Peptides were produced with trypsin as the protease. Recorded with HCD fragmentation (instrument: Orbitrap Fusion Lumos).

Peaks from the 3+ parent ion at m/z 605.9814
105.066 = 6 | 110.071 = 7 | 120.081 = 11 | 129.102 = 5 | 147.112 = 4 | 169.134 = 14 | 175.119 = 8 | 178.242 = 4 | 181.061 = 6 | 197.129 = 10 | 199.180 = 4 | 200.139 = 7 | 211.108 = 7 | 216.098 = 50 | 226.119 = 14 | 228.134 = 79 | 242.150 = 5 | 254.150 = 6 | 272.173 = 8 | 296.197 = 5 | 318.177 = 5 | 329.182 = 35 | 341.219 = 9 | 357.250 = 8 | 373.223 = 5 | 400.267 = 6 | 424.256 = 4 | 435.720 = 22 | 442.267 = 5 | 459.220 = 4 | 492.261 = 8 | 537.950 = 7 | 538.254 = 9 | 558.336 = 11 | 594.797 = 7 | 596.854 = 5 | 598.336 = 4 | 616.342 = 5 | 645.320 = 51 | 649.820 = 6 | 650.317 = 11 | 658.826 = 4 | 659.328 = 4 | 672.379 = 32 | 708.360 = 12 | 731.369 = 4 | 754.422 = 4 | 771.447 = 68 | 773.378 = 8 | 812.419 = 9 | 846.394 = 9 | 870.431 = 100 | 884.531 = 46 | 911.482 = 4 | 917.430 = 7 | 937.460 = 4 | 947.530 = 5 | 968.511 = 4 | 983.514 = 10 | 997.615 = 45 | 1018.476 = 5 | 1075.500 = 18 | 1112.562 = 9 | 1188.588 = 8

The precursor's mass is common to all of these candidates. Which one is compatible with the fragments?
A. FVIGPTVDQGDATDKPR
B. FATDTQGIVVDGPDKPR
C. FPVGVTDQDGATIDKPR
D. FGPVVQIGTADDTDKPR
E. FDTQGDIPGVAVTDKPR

FGPVVQIGTADDTDKPR, option D. Matching the b and y ions to the spectrum gives 4 for A, 3 for B, 5 for C, 15 for D and 4 for E.

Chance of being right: 99%
Matched peaks:
120.081 → Imm-F
175.119 → y(1)
272.173 → y(2)
400.267 → y(3)
459.220 → y(8)++
537.950 → y(15)+++
538.254 → y(10)++
594.797 → y(11)++
598.336 → y(5)-H2O
616.342 → y(5)
649.820 → y(12)-H2O++
650.317 → y(12)-NH3++
658.826 → y(12)++
659.328 → y(12)++ isotope
708.360 → y(13)++
731.369 → y(6)
846.394 → y(7)
917.430 → y(8)
1018.476 → y(9)
1075.500 → y(10)
1188.588 → y(11)
Apparently also in the isolation window: SQLIVNGNVIR, charge 2, m/z 606.86; its peaks: b(2) 216.098, b(3) 329.182, b(4) 442.267, y(5) 558.336, y(6) 672.379, y(7) 771.447, y(8) 884.531, y(9) 997.615